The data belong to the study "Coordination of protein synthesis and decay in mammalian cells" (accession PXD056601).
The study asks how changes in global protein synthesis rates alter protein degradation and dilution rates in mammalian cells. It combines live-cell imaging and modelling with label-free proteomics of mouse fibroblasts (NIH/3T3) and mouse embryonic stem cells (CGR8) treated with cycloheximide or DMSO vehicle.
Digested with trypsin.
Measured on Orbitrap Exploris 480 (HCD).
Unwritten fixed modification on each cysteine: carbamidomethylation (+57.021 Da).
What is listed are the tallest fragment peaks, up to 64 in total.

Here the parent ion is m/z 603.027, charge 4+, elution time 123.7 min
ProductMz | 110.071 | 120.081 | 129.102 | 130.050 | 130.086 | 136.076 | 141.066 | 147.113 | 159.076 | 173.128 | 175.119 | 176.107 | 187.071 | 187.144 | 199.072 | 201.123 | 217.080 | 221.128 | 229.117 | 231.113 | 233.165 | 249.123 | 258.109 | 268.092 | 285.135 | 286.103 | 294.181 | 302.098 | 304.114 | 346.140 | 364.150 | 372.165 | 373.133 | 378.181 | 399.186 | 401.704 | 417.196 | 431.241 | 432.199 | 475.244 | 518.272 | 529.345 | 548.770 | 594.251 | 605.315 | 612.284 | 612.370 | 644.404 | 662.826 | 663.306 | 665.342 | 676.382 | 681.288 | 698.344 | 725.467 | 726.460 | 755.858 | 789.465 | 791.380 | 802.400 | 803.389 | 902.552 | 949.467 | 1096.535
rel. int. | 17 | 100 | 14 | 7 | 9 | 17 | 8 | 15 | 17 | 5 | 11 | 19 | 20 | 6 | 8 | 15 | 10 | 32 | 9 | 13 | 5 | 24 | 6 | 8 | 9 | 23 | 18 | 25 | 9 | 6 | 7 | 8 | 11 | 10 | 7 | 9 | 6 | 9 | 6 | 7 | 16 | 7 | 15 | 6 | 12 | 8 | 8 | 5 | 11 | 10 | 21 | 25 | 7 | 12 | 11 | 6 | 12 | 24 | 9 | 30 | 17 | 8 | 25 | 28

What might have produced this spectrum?
FTFTDSEADADIFFHFSHFK [very high]

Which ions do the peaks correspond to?
147.11 is y1, 294.18 is y2, 431.24 is y3, 518.27 is y4, 665.34 is y5, 802.40 is y6, 401.70 is y6++, 949.47 is y7, 1096.54 is y8, 548.77 is y8++, 605.32 is y9++, 662.83 is y10++, 698.34 is y11++, 755.86 is y12++, 791.38 is y13++, 249.12 is b2, 129.10 is y1-H2O, 130.09 is y1-NH3, 231.11 is b2-H2O, 378.18 is b3-H2O, 594.25 is b5-H2O, 681.29 is b6-H2O, 221.13 is a2, 159.08 is int. AD-CO, 187.07 is int. AD, 199.07 is int. TD-H2O, 201.12 is int. DI-CO, 217.08 is int. TD, 229.12 is int. DI, 258.11 is int. ADA, 285.14 is int. FH, 286.10 is int. TDS-H2O, 302.10 is int. DAD, 304.11 is int. TDS, 346.14 is int. FTD-H2O, 364.15 is int. FTD, 372.17 is int. HFS, 373.13 is int. ADAD, 432.20 is int. FFH, 110.07 is immonium H, 120.08 is immonium F